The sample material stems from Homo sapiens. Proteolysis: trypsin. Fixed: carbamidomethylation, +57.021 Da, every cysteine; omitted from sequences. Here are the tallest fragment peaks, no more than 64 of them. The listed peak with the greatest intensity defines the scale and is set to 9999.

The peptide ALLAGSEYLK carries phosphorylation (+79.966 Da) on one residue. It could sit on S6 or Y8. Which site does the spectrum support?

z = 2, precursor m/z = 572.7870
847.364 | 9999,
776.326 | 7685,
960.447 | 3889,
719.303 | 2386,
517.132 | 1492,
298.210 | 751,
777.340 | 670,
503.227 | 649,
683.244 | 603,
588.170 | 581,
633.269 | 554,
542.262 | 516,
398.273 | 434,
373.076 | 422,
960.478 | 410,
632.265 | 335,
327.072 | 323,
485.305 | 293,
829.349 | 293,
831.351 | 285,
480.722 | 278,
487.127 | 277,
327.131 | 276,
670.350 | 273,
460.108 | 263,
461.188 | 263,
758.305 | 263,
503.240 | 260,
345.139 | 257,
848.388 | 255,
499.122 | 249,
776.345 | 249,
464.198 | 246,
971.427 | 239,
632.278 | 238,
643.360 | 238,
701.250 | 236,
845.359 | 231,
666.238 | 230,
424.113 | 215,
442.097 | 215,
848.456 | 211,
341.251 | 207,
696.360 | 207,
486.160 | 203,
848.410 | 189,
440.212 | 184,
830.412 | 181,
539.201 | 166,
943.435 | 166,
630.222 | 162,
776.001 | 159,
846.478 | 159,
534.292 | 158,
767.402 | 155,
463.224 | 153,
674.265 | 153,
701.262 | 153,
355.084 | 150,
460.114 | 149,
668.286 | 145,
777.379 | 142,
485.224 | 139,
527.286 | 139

The site is Y8: ALLAGSEY[+79.9663]LK. Looking at y3 at 503.227 and y4 at 632.265, the match is with Y8, not with S6.

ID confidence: 0.99
Annotation:
298.210  b3
345.139  int. AGSE
460.114  int. SEY[+79.9663]
480.722  y8^2
503.227  y3
517.132  int. GSEY[+79.9663]
632.265  y4
719.303  y5
758.305  y6-H2O
776.326  y6
829.349  y7-H2O
847.364  y7
943.435  y8-NH3
960.447  y8